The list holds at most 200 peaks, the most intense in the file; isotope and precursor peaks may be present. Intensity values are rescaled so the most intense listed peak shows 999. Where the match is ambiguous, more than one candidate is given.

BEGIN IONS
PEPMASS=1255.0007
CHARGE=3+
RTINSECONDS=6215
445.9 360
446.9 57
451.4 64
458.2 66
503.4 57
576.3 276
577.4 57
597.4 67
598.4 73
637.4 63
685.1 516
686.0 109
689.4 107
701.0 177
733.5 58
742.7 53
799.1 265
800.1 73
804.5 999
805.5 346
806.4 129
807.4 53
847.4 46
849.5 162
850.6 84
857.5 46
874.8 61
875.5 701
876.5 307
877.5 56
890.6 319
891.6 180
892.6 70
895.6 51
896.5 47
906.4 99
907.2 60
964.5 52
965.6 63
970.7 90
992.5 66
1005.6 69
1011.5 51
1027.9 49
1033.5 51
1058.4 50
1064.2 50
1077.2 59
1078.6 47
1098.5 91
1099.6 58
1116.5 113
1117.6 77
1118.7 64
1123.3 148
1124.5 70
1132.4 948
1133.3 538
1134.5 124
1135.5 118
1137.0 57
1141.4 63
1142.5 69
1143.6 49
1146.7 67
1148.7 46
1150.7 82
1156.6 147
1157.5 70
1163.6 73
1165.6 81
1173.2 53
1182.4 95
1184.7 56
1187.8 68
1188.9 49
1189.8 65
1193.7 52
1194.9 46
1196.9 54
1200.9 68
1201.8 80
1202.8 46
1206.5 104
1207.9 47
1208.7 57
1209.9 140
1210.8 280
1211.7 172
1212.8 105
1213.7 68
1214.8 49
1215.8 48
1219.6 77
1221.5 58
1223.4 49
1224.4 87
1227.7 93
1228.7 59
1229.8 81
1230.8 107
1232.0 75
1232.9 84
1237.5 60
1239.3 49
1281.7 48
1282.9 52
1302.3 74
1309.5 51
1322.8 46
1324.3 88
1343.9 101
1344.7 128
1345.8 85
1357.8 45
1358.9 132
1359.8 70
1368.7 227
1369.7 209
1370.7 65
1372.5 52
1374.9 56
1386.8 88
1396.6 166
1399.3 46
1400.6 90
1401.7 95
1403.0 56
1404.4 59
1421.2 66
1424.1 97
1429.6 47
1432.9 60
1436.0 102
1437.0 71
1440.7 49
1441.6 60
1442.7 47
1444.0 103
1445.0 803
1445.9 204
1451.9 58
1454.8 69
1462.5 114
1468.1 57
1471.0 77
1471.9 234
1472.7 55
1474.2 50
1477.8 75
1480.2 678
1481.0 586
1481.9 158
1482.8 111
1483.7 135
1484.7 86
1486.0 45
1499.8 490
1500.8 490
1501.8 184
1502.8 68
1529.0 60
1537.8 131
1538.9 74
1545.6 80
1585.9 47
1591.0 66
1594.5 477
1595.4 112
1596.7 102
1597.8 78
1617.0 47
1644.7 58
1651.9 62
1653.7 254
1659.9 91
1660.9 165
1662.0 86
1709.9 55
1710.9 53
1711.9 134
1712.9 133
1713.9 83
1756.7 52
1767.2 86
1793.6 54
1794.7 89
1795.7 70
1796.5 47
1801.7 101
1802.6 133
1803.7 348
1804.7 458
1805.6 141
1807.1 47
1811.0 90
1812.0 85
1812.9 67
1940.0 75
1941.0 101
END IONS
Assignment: (+304.21)-GVDLDAPGSIN(+0.98)GVPLLEVDLDSFEDK(+304.21)PWR
How sure: uncertain
Labelled peaks: 445.9 = y4(2+) | 458.2 = y3 | 576.3 = b3 | 577.4 = b3 isotope | 685.1 = y14(3+) or y8(2+) | 689.4 = b4 | 804.5 = b5 | 805.5 = b5 isotope | 875.5 = b6 | 876.5 = b6 isotope | 890.6 = y4 | 891.6 = y4 isotope | 1005.6 = y5 | 1098.5 = b9-H2O | 1099.6 = b9-H2O isotope | 1123.3 = y16-H2O(2+) | 1132.4 = y16(2+) | 1229.8 = b10 | 1232.9 = b22-H2O(2+) | 1281.7 = y7 | 1324.3 = y20(2+) | 1344.7 = b11 | 1345.8 = b11 isotope | 1358.9 = y21-H2O(2+) | 1368.7 = y8 | 1369.7 = y8 isotope | 1396.6 = y22(2+) | 1401.7 = b12 | 1445.0 = y23(2+) | 1480.2 = y24(2+) | 1483.7 = y9 | 1484.7 = y9 isotope | 1537.8 = y25(2+) | 1594.5 = y26(2+) | 1596.7 = y10 | 1651.9 = y27(2+) | 1653.7 = b26(2+) | 1711.9 = y11 | 1712.9 = y11 isotope | 1811.0 = y12 | 1812.0 = y12 isotope | 1940.0 = y13 | 1941.0 = y13 isotope

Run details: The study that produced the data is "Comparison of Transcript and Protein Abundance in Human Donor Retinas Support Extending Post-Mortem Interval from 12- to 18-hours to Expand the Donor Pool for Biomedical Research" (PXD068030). Taxonomy: Homo sapiens. Conditions of this sample: material: retina (macular punch inferior to fovea); mixed in multiplex: post-mortem interval 12 h and 18 h, 7 donors; fraction: high pH fraction 27% acetonitrile. Digested with trypsin. MS instrument: Orbitrap Eclipse | fragmentation: CID. Expect fragment mass errors of up to 0.5 m/z.